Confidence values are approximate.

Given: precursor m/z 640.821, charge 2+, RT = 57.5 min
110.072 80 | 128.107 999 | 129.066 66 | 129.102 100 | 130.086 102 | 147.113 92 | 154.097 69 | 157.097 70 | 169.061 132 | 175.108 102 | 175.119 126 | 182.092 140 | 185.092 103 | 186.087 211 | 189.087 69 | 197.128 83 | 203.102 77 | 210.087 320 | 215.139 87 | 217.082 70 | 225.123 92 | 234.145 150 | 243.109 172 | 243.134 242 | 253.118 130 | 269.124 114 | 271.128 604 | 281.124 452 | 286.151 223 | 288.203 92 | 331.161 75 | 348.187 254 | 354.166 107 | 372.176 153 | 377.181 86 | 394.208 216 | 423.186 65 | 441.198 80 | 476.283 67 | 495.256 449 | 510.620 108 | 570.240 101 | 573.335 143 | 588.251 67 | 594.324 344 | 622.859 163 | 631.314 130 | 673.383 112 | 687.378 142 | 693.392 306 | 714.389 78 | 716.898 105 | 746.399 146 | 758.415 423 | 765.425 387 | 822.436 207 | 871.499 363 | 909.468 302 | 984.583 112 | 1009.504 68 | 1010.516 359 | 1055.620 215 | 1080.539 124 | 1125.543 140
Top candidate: (ac)-LDTSEVVFNSK [0.99]
Formula: C56H89N13O21 | Source protein: Galectin-7 (LGALS7, P47929) | Location: 55-65 | Taxon: Homo sapiens | Measured neutral mass: 1279.627 Da
Fragment ions:
128.107	a1
129.102	y1-H2O
130.086	y1-NH3
147.113	y1
189.087	internal TS
217.082	internal DT
234.145	y2
243.134	a2
253.118	b2-H2O
271.128	b2
331.161	y3-NH3
348.187	y3
354.166	b3-H2O
372.176	b3
441.198	b4-H2O
495.256	y4
570.240	b5-H2O
588.251	b5
594.324	y5
693.392	y6
822.436	y7
909.468	y8
1010.516	y9
1125.543	y10

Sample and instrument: The sample under study is from Homo sapiens. Sample conditions: strain: A549; material: cells; treatment: TNF-alpha; extract: FLAG-TNF receptor complex pull-down, in-gel digestion; method: SILAC labelling; fraction: 8. The enzyme used for digestion was trypsin. Tandem mass spectra were obtained by HCD.